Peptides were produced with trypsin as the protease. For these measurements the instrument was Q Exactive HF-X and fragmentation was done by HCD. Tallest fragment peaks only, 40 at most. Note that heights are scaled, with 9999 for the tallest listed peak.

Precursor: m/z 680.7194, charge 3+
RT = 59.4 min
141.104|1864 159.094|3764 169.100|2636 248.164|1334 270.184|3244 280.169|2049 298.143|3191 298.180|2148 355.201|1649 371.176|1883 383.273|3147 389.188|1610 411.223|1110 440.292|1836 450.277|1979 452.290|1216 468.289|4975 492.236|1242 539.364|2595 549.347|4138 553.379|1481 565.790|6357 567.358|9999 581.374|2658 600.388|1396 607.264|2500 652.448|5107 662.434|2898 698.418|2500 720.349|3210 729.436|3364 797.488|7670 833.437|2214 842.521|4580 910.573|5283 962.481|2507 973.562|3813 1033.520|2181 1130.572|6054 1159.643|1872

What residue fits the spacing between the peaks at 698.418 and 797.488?
The step is 99.070; valine (V) has residue mass 99.068 and matches it.

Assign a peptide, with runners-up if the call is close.
#1 KLVIDEVIPAELLDDETK, near certain, 99%

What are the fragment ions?
y2 (248.164), int PAE (298.143), y4 (492.236), y10++ (565.790), y5 (607.264), b6 (698.418), y6 (720.349), b7 (797.488), y7 (833.437), b8 (910.573), y8 (962.481), y9 (1033.520), y10 (1130.572)